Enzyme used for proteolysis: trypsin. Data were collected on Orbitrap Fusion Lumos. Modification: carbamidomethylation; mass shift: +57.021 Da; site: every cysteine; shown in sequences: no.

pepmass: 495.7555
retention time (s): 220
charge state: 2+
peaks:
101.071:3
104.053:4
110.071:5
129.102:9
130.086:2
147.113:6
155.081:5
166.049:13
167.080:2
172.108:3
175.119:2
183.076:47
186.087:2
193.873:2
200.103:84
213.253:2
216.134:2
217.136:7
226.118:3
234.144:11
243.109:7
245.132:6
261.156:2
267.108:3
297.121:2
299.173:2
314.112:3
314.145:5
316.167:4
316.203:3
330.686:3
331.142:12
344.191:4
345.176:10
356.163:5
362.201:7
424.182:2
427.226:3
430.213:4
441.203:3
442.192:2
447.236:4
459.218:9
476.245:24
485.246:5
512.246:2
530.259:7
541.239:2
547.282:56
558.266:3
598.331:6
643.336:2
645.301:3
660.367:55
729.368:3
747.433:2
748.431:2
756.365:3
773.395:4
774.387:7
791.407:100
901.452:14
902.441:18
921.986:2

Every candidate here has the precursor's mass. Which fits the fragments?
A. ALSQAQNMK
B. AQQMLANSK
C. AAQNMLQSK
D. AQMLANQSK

D

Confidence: high, 99%
Marked peaks:
y7: 791.407
b2: 200.103
y5: 547.282
y6: 660.367
b2-NH3: 183.076
y4: 476.245
y8-NH3: 902.441
y8-H2O: 901.452
b3: 331.142
y2: 234.144
y3-NH3: 345.176
y1-H2O: 129.102
y4-NH3: 459.218
ML-CO internal: 217.136
y5-NH3: 530.259
y3: 362.201
NQ internal: 243.109
y1: 147.113
ML internal: 245.132
ANQ internal: 314.145
y3-H2O: 344.191
y7-H2O: 773.395
MLA internal: 316.167
MLAN internal: 430.213
imm(M): 104.053
y6(2+): 330.686
LANQ internal: 427.226
a2: 172.108
imm(Q): 101.071
LAN internal: 299.173
y6-NH3: 643.336
y2-H2O: 216.134
y1-NH3: 130.086
AN internal: 186.087